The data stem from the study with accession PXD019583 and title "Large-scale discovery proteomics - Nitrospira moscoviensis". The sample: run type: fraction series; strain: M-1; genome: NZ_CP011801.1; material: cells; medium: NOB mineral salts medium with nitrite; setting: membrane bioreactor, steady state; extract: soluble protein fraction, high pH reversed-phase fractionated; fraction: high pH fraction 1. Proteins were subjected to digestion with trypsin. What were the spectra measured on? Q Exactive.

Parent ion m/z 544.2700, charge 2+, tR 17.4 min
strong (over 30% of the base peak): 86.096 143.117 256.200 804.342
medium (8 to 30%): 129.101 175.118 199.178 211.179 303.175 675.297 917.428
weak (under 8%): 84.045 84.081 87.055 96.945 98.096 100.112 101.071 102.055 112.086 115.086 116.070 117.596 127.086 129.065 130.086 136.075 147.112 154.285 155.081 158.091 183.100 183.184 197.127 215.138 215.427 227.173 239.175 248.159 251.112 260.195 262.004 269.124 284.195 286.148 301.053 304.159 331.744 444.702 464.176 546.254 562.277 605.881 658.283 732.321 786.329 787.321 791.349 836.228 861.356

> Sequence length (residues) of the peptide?
The peptide is 10 residues long.

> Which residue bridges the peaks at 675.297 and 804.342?
The step is 129.045; glutamate (E) has residue mass 129.043 and matches it.

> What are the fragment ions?
y1 +R 175.118
y3 +AG 303.175
y6 +QDE 675.297
y7 +E 804.342
y8 +G 861.356
b2 +LL 227.173
b3 +G 284.195
y1-NH3 158.091
y3-NH3 286.148
y7-H2O 786.329
y7-NH3 787.321
a2 199.178
a3 256.200
imm(E-H2O) 84.045
imm(L/I) 86.096
imm(Q) 101.071
imm(E) 102.055
imm(R-NH3) 112.086

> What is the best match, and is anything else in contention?
LLGEQDEAGR
Confidence in the match: confident